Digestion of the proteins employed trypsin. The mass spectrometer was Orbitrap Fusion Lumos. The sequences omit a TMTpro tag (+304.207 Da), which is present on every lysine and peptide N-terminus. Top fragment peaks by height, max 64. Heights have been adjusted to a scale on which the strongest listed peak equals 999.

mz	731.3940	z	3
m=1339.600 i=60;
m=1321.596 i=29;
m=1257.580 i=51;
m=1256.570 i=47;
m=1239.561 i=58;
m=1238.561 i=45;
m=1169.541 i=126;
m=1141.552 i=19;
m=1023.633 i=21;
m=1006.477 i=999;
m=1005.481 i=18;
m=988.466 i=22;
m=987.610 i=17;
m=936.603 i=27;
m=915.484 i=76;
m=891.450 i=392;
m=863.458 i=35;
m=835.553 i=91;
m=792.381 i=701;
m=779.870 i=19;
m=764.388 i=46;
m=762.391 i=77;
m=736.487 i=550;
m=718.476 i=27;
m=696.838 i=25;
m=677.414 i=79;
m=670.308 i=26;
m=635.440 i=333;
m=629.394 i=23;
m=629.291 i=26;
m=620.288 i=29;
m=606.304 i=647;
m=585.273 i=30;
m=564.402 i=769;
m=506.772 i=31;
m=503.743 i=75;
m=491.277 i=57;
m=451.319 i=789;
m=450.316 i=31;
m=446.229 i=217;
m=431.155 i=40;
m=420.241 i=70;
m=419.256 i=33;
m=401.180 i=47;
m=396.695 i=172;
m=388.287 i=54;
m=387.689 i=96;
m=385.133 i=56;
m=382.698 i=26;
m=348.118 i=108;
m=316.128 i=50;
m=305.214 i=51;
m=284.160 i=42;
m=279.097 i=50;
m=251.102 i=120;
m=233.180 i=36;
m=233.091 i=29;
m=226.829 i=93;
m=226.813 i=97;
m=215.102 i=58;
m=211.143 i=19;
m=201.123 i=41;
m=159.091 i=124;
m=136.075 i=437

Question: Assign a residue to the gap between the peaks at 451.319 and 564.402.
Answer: The difference is 113.083, which corresponds to leucine or isoleucine (L/I), residue mass 113.084.

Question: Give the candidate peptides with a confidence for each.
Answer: DADWVDYSTVTALK (confident, 99%)

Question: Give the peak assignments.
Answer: 451.319: y1, 564.402: y2, 635.440: y3, 736.487: y4, 835.553: y5, 936.603: y6, 1023.633: y7, 420.241: b1, 491.277: b2, 606.304: b3, 792.381: b4, 891.450: b5, 1006.477: b6, 1169.541: b7, 1256.570: b8, 718.476: y4-H2O, 988.466: b6-H2O, 1238.561: b8-H2O, 1339.600: b9-H2O, 764.388: a4, 863.458: a5, 1141.552: a7, 201.123: int(TV), 215.102: int(VD), 233.091: int(YS-H2O), 251.102: int(YS), 279.097: int(DY), 401.180: int(DWV), 136.075: Imm-Y, 159.091: Imm-W, 305.214: intact tag, 1239.561: b8-H2O M+1, 1257.580: b8 M+1

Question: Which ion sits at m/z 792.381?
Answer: What appears at m/z 792.381 is b4, namely the first 4 residues (DADW), charge 1+.

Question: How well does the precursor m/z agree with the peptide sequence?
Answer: The calculated m/z equals 731.3959; accordingly, the error equals -2.6 ppm.